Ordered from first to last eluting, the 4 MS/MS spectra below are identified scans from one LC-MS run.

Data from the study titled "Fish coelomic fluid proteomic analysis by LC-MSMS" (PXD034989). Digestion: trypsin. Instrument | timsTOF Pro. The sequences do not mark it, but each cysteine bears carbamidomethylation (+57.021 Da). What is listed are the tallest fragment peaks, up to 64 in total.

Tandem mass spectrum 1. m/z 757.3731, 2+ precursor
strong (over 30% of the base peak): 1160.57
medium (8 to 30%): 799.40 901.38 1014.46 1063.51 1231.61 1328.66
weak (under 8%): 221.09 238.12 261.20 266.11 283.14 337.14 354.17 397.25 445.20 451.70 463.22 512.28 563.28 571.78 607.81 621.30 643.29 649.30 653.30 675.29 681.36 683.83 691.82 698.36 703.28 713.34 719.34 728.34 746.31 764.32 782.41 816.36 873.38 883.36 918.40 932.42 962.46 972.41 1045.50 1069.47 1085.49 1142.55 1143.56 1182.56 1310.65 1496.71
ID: ANPAPTYTWDHLK
ID confidence: secure, 99%
Modified residues: none
Formula: C70H100N18O20
Calculated monoisotopic mass: 1512.7361 Da
Peaks accounted for: 266.11 (b3-NH3) | 283.14 (b3) | 337.14 (b4-NH3) | 354.17 (b4) | 397.25 (y3) | 463.22 (PTYT internal) | 512.28 (y4) | 571.78 (y9-H2O++) | 649.30 (PTYTW internal) | 698.36 (y5) | 713.34 (y12-NH3++) | 764.32 (PTYTWD internal) | 799.40 (y6) | 962.46 (y7) | 1045.50 (y8-H2O) | 1063.51 (y8) | 1142.55 (y9-H2O) | 1143.56 (y9-H2O M+1) | 1160.57 (y9) | 1231.61 (y10) | 1310.65 (y11-H2O) | 1328.66 (y11)

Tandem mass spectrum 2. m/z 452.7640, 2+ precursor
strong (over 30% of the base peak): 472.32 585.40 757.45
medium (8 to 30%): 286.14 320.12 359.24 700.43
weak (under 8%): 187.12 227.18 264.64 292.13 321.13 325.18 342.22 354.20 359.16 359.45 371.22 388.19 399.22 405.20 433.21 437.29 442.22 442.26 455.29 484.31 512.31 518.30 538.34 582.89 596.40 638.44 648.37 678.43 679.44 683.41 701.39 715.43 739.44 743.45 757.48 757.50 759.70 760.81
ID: FGDILIAR
ID confidence: secure, 99%
Modified residues: none
Formula: C42H69N11O11
Calculated monoisotopic mass: 903.5178 Da
Peaks accounted for: 227.18 (IL internal) | 286.14 (GDI internal) | 292.13 (a3) | 320.12 (b3) | 359.24 (y3) | 399.22 (GDIL internal) | 433.21 (b4) | 455.29 (DILI internal) | 472.32 (y4) | 585.40 (y5) | 683.41 (y6-NH3) | 700.43 (y6) | 739.44 (y7-H2O) | 757.45 (y7)

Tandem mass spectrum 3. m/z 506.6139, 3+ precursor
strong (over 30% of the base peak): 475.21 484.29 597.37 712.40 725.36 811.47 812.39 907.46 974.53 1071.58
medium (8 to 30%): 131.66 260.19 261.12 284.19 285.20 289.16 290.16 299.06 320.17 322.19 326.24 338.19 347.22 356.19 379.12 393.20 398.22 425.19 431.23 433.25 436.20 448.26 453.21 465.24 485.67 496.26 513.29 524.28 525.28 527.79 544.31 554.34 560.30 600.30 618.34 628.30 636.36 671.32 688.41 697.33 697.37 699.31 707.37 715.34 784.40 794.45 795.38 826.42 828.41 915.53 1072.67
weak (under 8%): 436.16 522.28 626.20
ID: IGLYPYVDLHSLK
ID confidence: secure, 99%
Modified residues: none
Formula: C73H112N16O19
Calculated monoisotopic mass: 1516.8290 Da
Peaks accounted for: 260.19 (y2) | 261.12 (YP internal) | 284.19 (b3) | 347.22 (y3) | 453.21 (DLHS internal) | 465.24 (VDLH internal) | 475.21 (PYVD internal) | 484.29 (y4) | 527.79 (y9-NH3++) | 544.31 (b5) | 597.37 (y5) | 707.37 (b6) | 712.40 (y6) | 725.36 (PYVDLH internal) | 794.45 (y7-NH3) | 811.47 (y7) | 974.53 (y8) | 1071.58 (y9)

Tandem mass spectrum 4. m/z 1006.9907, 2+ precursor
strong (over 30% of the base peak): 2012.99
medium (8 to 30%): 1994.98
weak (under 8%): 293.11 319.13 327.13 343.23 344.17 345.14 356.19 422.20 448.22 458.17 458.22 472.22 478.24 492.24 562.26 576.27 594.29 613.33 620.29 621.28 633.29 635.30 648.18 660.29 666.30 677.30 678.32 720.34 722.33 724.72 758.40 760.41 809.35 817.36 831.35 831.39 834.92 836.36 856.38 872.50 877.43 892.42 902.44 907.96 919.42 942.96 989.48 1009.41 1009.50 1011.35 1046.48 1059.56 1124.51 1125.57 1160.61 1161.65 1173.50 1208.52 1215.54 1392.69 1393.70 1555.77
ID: EASGLYTMTSTLFMHPVK
ID confidence: probable, 90%
Modified residues: none
Formula: C90H141N21O27S2
Calculated monoisotopic mass: 2011.9747 Da
Peaks accounted for: 327.13 (b4-H2O) | 343.23 (y3) | 345.14 (b4) | 458.22 (b5) | 621.28 (b6) | 722.33 (b7) | 758.40 (y6) | 834.92 (y14++) | 1059.56 (y9) | 1160.61 (y10) | 1392.69 (y12) | 1393.70 (y12 M+1) | 1555.77 (y13)